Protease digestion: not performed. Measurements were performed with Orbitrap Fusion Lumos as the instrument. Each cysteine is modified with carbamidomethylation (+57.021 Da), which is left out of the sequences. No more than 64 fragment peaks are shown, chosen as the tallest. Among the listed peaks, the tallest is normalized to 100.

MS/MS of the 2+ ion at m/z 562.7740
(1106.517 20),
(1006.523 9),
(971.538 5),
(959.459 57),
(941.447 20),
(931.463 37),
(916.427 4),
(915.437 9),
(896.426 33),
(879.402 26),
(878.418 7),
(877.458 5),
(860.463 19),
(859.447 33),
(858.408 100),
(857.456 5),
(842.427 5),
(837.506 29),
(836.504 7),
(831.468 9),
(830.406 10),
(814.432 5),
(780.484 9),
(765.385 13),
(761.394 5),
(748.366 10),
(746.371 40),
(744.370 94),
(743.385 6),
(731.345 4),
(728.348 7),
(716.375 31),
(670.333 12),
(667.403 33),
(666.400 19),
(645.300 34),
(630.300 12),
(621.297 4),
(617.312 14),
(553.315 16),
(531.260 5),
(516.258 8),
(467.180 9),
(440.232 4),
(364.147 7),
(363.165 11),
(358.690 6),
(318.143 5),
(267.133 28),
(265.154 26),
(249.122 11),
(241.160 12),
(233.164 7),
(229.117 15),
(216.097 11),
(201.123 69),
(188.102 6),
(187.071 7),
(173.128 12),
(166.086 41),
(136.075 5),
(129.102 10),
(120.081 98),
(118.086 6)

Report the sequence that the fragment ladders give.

The precursor's neutral mass is 1123.533 Da, given m/z 562.7740 and charge 2+.

The y ions, taken from the C-terminus, build up from water plus a proton (19.018):
y1 166.086: +147.068 = F
y2 267.133: +101.047 = T
y ion 765.385: +498.252 = a gap that this step does not resolve
y ion 896.426: +131.041 = M
Delta mass, final y ion to intact peptide (MH+): 228.11 = a gap consistent with D + L/I, or E + V

b series, read from the N-terminus, beginning at a proton (1.007):
b2 229.117: +228.110 = a gap consistent with D + L/I, or E + V, or M + P
b4 516.258: +287.141 = a gap consistent with M + R, or T + W
b5 645.300: +129.042 = E
b6 744.370: +99.070 = V
b7 858.408: +114.038 = N
b8 959.459: +101.051 = T
From the end of the b ladder to the whole peptide (MH+, less water): 147.07 = F

Given the precursor mass, the b ion at 516.258 and the y ion at 765.385 break bonds that are 156.10 apart: R

Together the steps give <228.110>MREVNTF, with each open stretch written as its mass.

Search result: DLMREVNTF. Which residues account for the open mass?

Gap 228.110 -> DL (228.111)
Whole peptide: calculated 1123.533 Da, measured 1123.533.

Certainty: secure
Fragment ions:
120.081 immonium F
166.086 y1
188.102 internal-NT-28
201.123 a2
216.097 internal-NT
229.117 b2
249.122 y2-18
267.133 y2
363.165 y3-18
364.147 y3-17
516.258 b4
645.300 b5
716.375 a6
744.370 b6
748.366 y6-17
765.385 y6
858.408 b7
878.418 y7-18
879.402 y7-17
896.426 y7
931.463 a8
941.447 b8-18
959.459 b8